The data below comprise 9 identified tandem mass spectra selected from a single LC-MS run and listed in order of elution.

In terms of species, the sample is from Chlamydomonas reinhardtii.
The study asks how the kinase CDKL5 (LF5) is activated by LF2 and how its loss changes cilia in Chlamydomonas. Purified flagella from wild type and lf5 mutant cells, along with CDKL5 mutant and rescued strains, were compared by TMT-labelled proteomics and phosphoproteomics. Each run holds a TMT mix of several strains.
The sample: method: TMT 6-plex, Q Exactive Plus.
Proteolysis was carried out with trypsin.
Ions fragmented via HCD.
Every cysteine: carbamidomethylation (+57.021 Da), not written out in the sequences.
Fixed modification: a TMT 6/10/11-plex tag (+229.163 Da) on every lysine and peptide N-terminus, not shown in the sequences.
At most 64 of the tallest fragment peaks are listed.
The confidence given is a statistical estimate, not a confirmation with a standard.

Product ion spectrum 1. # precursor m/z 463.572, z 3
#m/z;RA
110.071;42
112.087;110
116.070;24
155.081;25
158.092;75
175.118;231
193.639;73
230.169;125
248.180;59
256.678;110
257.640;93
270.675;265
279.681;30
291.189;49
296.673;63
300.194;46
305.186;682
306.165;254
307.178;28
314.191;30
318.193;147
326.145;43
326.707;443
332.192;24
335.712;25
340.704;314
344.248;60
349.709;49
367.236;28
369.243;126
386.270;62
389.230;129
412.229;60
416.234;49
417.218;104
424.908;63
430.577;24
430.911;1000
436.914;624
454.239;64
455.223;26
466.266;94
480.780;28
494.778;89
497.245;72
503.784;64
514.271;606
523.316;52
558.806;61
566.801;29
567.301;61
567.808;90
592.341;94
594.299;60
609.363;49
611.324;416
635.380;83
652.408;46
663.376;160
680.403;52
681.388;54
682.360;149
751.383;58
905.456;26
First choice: RPGS(ph)APPGGQR [99%]
PTMs: phosphorylation on S4
Peak identities: immonium R-NH3 = 112.087; internal-PG = 155.081; y(1)-NH3 = 158.092; y(1) = 175.118; b(1)++ = 193.639; whole tag = 230.169; y(5)++ = 257.640; b(3)++ = 270.675; b(4)-H3PO4++ = 305.186; y(6)++ = 306.165; b(5)-H3PO4++ = 340.704; b(1) = 386.270; b(6)-H3PO4++ = 389.230; y(4) = 417.218; precursor-H3PO4+++ = 430.911; b(8)-H3PO4++ = 466.266; b(9)-H3PO4++ = 494.778; y(5)-NH3 = 497.245; y(5) = 514.271; b(3)-NH3 = 523.316; b(10)-H3PO4++ = 558.806; y(6)-NH3 = 594.299; b(4)-H3PO4 = 609.363; y(6) = 611.324; b(5)-H3PO4 = 680.403; y(7) = 682.360; y(8)-H3PO4 = 751.383; y(10)-H3PO4 = 905.456

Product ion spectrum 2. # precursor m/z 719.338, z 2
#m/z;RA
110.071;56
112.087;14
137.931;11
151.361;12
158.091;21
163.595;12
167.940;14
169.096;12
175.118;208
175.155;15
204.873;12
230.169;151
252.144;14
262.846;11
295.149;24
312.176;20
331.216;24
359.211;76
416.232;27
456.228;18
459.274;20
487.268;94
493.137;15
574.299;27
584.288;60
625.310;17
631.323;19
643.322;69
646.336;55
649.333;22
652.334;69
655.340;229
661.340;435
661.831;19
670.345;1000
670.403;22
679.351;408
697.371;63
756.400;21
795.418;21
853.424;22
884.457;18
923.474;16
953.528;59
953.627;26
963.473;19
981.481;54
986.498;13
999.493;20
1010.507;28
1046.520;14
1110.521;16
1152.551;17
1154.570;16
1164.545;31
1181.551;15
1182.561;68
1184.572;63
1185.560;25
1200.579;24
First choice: EGASS(ph)IGAGSHR [95%]
PTMs: phosphorylation on S5
Peak identities: immonium H = 110.071; immonium R-NH3 = 112.087; y(1)-NH3 = 158.091; y(1) = 175.118; whole tag = 230.169; y(2)-NH3 = 295.149; y(2) = 312.176; a(1) = 331.216; b(1) = 359.211; b(2) = 416.232; y(4) = 456.228; a(3) = 459.274; b(3) = 487.268; b(4) = 574.299; y(6) = 584.288; b(5)-H3PO4 = 643.322; precursor-H3PO4++ = 670.345; y(7) = 697.371; b(6)-H3PO4 = 756.400; y(9)-H3PO4 = 853.424; b(8)-H3PO4 = 884.457; y(11)-H3PO4 = 981.481

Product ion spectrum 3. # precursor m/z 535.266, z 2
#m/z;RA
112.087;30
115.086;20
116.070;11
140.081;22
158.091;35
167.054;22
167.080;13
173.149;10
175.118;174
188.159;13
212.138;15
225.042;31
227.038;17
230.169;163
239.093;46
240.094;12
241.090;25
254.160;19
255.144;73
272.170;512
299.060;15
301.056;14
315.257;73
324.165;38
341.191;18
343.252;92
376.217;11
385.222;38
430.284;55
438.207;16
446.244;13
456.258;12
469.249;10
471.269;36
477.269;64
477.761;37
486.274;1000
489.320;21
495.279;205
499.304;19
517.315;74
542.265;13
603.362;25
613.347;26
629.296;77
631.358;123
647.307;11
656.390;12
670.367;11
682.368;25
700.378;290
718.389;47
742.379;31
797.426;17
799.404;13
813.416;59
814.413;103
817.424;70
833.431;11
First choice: ISSNS(ph)PR [99%]
PTMs: phosphorylation on S5
Peak identities: immonium R-NH3 = 112.087; y(1)-NH3 = 158.091; y(1) = 175.118; whole tag = 230.169; y(2)-H2O = 254.160; y(2)-NH3 = 255.144; y(2) = 272.170; a(1) = 315.257; y(3)-H3PO4 = 341.191; b(1) = 343.252; b(2) = 430.284; precursor-H3PO4++ = 486.274; a(3) = 489.320; b(3)-H2O = 499.304; b(3) = 517.315; y(5)-H3PO4 = 542.265; a(4) = 603.362; b(4)-H2O = 613.347; y(6)-H3PO4 = 629.296; b(4) = 631.358; b(5)-H3PO4 = 700.378; b(6)-H3PO4 = 797.426

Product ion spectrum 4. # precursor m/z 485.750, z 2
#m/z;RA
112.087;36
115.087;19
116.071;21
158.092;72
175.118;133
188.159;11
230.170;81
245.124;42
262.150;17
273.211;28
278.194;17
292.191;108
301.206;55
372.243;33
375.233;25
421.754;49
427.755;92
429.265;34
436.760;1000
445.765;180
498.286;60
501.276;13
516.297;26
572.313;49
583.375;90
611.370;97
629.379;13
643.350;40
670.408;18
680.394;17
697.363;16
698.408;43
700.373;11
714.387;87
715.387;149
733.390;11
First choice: AAGS(ph)LSR [95%]
PTMs: phosphorylation on S4
Peak identities: immonium R-NH3 = 112.087; y(1)-NH3 = 158.092; y(1) = 175.118; whole tag = 230.170; y(2)-NH3 = 245.124; y(2) = 262.150; a(1) = 273.211; b(1) = 301.206; b(2) = 372.243; y(3) = 375.233; b(3) = 429.265; precursor-H3PO4++ = 436.760; b(4)-H3PO4 = 498.286; y(5)-H3PO4 = 501.276; y(6)-H3PO4 = 572.313; b(5)-H3PO4 = 611.370; b(6)-H3PO4 = 698.408

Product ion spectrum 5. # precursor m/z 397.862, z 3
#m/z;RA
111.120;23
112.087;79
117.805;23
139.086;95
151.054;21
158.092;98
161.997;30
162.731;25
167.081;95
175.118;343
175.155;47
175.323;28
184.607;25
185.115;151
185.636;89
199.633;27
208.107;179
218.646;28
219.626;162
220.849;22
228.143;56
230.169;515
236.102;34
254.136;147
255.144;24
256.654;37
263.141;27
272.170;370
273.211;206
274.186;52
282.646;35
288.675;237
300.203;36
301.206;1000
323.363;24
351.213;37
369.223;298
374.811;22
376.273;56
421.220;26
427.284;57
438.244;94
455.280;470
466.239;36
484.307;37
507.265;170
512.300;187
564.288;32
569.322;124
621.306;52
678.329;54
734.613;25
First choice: APGGGSS(ph)PPR [98%]
PTMs: phosphorylation on S7
Peak identities: immonium R-NH3 = 112.087; y(1)-NH3 = 158.092; y(1) = 175.118; y(3)++ = 185.115; y(4)-H3PO4++ = 219.626; whole tag = 230.169; y(2)-NH3 = 255.144; y(5)-H3PO4++ = 263.141; y(2) = 272.170; a(1) = 273.211; b(1) = 301.206; y(3)-H2O = 351.213; y(3) = 369.223; a(3) = 427.284; y(4)-H3PO4 = 438.244; b(3) = 455.280; a(4) = 484.307; b(4) = 512.300; b(5) = 569.322

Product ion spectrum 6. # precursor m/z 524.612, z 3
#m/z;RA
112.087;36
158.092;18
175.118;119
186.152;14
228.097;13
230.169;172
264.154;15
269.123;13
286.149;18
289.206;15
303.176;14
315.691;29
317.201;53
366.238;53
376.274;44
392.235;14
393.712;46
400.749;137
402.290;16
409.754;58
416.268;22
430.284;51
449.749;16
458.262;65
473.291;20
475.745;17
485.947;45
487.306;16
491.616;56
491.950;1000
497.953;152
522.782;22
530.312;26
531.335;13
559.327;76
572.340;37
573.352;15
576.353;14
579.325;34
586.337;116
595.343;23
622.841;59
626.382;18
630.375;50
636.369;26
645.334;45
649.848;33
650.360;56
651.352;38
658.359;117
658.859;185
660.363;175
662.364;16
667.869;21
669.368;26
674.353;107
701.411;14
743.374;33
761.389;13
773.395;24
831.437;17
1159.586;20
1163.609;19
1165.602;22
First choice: SLEDS(ph)AKQR [99%]
PTMs: phosphorylation on S5
Peak identities: immonium R-NH3 = 112.087; y(1)-NH3 = 158.092; y(1) = 175.118; whole tag = 230.169; y(2)-NH3 = 286.149; a(1) = 289.206; y(2) = 303.176; b(1) = 317.201; y(4)++ = 366.238; y(5)-H3PO4++ = 400.749; a(2) = 402.290; b(2) = 430.284; y(6)-H3PO4++ = 458.262; precursor-H3PO4+++ = 491.950; y(7)-H3PO4++ = 522.782; a(3) = 531.335; b(3) = 559.327; y(8)-H3PO4++ = 579.325; b(7)-H3PO4++ = 586.337; b(8)-H3PO4++ = 650.360; b(4) = 674.353; b(5)-H3PO4 = 743.374

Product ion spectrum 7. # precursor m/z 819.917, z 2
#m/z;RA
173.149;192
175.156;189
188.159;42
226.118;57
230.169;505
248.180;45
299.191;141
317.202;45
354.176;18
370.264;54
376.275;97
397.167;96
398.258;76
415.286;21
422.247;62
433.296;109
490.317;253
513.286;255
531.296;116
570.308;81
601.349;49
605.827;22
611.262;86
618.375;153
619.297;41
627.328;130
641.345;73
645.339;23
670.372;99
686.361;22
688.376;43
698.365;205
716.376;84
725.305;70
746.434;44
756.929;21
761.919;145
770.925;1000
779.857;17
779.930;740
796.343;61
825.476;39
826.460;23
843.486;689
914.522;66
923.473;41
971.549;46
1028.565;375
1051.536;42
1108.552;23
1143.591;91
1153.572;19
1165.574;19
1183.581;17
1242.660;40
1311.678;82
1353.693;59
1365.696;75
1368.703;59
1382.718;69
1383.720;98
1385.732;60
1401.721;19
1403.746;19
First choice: S(ph)VDGGAPQQGGK [99%]
PTMs: phosphorylation on S1
Peak identities: internal-PQ = 226.118; whole tag = 230.169; internal-PQQ = 354.176; y(1) = 376.275; b(1) = 397.167; b(2)-H3PO4 = 398.258; y(2)-H2O = 415.286; y(6)++ = 422.247; y(2) = 433.296; y(3) = 490.317; b(3)-H3PO4 = 513.286; b(4)-H3PO4 = 570.308; y(4)-NH3 = 601.349; b(3) = 611.262; y(4) = 618.375; b(5)-H3PO4 = 627.328; b(6)-H3PO4 = 698.365; b(5) = 725.305; y(5) = 746.434; precursor-H3PO4++ = 770.925; b(6) = 796.343; y(6)-NH3 = 826.460; y(6) = 843.486; y(7) = 914.522; b(8)-H3PO4 = 923.473; y(8) = 971.549; y(9) = 1028.565; b(9)-H3PO4 = 1051.536; b(10)-H3PO4 = 1108.552; y(10) = 1143.591; b(11)-H3PO4 = 1165.574; y(11) = 1242.660

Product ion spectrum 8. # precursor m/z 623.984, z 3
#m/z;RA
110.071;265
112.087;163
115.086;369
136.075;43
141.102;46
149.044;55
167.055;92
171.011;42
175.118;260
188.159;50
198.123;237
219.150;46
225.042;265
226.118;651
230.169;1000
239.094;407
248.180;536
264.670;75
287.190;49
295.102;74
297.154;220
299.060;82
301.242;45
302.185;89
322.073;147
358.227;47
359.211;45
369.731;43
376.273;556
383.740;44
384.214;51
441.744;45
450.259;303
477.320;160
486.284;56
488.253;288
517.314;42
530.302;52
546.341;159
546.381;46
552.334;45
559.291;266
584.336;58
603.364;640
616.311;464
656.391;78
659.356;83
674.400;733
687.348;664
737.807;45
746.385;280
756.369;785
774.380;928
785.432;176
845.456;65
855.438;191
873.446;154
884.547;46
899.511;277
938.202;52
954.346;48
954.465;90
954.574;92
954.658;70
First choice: EEAGASVPQAGS(ph)TK [98%]
PTMs: phosphorylation on S12
Peak identities: internal-PQ-CO = 198.123; internal-PQ = 226.118; whole tag = 230.169; internal-PQA = 297.154; y(4)-H3PO4++ = 302.185; b(1) = 359.211; y(1) = 376.273; y(7)-H3PO4++ = 450.259; y(2) = 477.320; b(2) = 488.253; y(3)-H3PO4 = 546.341; b(3) = 559.291; y(4)-H3PO4 = 603.364; b(4) = 616.311; a(5) = 659.356; y(5)-H3PO4 = 674.400; b(5) = 687.348; a(6) = 746.385; y(13)++ = 756.369; b(6) = 774.380; a(7) = 845.456; b(7)-H2O = 855.438; b(7) = 873.446; y(7)-H3PO4 = 899.511

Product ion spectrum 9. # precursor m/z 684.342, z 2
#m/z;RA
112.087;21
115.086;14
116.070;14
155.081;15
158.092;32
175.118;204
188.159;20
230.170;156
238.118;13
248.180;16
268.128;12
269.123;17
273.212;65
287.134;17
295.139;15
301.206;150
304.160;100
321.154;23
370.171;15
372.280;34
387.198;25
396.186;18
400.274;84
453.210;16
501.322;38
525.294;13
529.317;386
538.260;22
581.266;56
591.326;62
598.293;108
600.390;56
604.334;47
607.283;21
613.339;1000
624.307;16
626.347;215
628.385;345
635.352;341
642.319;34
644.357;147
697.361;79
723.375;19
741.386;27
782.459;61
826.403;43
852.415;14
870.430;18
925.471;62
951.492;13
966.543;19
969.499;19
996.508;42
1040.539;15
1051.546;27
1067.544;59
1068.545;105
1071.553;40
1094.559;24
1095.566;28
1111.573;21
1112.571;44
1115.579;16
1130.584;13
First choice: AVEVPGTT(ph)ER [85%]; alternatively AVEVPGT(ph)TER [10%]
PTMs: phosphorylation on T8
Peak identities (best match): immonium R-NH3 = 112.087; internal-PG = 155.081; y(1)-NH3 = 158.092; y(1) = 175.118; whole tag = 230.170; a(1) = 273.212; y(2)-NH3 = 287.134; b(1) = 301.206; y(2) = 304.160; a(2) = 372.280; y(3)-H3PO4 = 387.198; b(2) = 400.274; a(3) = 501.322; b(3) = 529.317; a(4) = 600.390; b(4) = 628.385; precursor-H3PO4++ = 635.352; y(6)-H3PO4 = 642.319; y(7)-H3PO4 = 741.386; b(6) = 782.459; y(8)-H3PO4 = 870.430; b(8)-H3PO4 = 966.543; y(9)-H3PO4 = 969.499